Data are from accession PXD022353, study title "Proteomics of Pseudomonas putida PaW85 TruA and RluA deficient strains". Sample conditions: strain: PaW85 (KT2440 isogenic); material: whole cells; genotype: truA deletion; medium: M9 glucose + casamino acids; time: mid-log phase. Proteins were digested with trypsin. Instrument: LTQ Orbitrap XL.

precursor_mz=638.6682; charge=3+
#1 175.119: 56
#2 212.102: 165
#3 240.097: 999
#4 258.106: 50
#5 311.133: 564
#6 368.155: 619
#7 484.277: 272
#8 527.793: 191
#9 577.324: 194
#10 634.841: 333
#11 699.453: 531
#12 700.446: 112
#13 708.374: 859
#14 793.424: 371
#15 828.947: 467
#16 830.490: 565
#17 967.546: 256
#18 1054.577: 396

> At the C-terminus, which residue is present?
It is arginine (R).

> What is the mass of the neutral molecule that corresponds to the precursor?
The calculation (m/z − 1.00728) × 3 returns 1912.983 Da.

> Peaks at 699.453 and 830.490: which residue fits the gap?
Gap: 131.037 | Match: methionine (M) | Residue mass: 131.040

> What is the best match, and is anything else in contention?
EQAGLFDVSHMGQIILR, 0.99

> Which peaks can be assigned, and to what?
y1	175.119
y6	699.453
y7	830.490
y8	967.546
y8 2+	484.277
y9	1054.577
y9 2+	527.793
y10 2+	577.324
y11 2+	634.841
y12 2+	708.374
y14 2+	793.424
y15 2+	828.947
b2	258.106
b2-H2O	240.097
b3-H2O	311.133
b4-H2O	368.155

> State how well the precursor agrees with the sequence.
Since the calculated m/z is 638.6682, the error works out to -0.1 ppm.

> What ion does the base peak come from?
m/z 240.097: b2-H2O, the first 2 residues (EQ), charge 1+ after loss of water.